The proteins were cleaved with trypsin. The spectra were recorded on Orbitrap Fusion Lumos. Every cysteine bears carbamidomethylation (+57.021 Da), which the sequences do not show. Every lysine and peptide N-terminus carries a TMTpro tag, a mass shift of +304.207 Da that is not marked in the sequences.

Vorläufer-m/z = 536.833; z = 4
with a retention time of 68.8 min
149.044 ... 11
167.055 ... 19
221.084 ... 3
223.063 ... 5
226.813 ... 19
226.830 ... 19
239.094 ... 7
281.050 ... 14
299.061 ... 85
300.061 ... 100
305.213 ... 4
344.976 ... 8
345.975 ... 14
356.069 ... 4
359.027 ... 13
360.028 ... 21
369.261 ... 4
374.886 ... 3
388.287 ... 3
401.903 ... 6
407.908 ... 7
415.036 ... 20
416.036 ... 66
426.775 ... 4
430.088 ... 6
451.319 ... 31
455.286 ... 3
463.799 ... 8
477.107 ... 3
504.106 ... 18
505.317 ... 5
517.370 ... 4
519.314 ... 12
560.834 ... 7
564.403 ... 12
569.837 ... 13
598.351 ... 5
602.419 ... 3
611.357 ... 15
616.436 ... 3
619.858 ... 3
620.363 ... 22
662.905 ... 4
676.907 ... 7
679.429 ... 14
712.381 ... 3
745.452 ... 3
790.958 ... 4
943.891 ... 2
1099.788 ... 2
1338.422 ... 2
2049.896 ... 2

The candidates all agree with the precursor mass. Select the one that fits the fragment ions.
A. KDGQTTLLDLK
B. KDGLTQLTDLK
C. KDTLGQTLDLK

A; KDGQTTLLDLK. Count the b and y ions that match: 11 for A, 7 for B and 7 for C.

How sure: 0.99
Assignments: whole tag = 305.213; b1^2 = 369.261; b2^2 = 426.775; y1 = 451.319; b3^2 = 455.286; b4^2 = 519.314; b5-H2O^2 = 560.834; y2 = 564.403; b5^2 = 569.837; b6-H2O^2 = 611.357; b6^2 = 620.363; b7^2 = 676.907; y3 = 679.429; b9^2 = 790.958